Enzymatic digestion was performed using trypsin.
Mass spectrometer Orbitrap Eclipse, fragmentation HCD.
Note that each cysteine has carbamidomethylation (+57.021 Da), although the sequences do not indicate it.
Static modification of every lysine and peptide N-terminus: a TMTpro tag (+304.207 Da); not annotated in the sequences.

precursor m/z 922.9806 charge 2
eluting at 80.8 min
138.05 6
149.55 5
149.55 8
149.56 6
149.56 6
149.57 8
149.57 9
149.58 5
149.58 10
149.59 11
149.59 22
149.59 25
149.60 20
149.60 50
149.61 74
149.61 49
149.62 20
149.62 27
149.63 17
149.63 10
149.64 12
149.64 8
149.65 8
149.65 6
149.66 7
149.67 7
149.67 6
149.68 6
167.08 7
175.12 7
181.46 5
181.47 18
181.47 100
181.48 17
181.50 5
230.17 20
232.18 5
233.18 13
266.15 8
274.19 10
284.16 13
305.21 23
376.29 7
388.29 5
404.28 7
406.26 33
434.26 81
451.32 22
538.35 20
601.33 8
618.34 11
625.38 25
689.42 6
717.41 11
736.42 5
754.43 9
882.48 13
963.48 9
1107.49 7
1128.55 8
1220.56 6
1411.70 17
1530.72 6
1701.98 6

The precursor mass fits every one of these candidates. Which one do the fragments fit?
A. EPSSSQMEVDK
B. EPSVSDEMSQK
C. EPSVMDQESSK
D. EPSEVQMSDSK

C: EPSVMDQESSK.

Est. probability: 99%
Interpreted peaks:
434.26	b1
406.26	a1
625.38	y3
305.21	tag ion
451.32	y1
538.35	y2
1411.70	y10
882.48	y5
284.16	int(PSV)
618.34	b3
717.41	b4
963.48	b6
754.43	y4
266.15	int(PSV-H2O)
1128.55	y7
689.42	a4
736.42	y4-H2O